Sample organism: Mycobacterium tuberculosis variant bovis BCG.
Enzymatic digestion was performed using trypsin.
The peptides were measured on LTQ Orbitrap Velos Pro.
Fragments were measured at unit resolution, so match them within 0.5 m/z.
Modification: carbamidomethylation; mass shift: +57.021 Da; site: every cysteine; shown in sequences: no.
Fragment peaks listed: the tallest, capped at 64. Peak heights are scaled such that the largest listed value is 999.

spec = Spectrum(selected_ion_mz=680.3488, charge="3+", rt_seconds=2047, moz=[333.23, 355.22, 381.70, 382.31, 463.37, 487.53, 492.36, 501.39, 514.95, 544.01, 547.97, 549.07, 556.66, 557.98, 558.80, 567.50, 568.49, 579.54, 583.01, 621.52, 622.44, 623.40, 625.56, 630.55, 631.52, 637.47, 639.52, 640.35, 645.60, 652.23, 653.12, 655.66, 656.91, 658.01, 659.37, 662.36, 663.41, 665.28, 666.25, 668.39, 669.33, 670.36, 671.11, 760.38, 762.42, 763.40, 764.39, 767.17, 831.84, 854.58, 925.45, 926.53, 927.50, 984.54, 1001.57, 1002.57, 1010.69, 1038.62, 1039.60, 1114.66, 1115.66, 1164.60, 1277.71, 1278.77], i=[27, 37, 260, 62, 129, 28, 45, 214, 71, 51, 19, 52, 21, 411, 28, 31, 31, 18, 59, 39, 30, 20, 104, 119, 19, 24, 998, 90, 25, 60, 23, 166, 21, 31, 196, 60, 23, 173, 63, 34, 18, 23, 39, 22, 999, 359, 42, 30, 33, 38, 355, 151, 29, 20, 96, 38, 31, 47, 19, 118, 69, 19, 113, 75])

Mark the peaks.
y5 2+: 333.23
b3: 355.22
y6 2+: 381.70
y7 2+: 463.37
b9 2+: 501.39
b10 2+: 557.98
b11-H2O 2+: 630.55
b11 2+: 639.52
b6-H2O: 662.36
y5: 665.28
y5 13C: 666.25
y6: 762.42
y6 13C: 763.40
b8: 854.58
y7: 925.45
y7 13C: 926.53
b9-NH3: 984.54
b9: 1001.57
b9 13C: 1002.57
y8: 1038.62
y8 13C: 1039.60
b10: 1114.66
b10 13C: 1115.66
b11: 1277.71
b11 13C: 1278.77

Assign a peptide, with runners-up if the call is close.
  PTRPDLSSFIYPPYTER [very strong, 99%]

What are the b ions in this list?
b3, b8, b9, b10 and b11.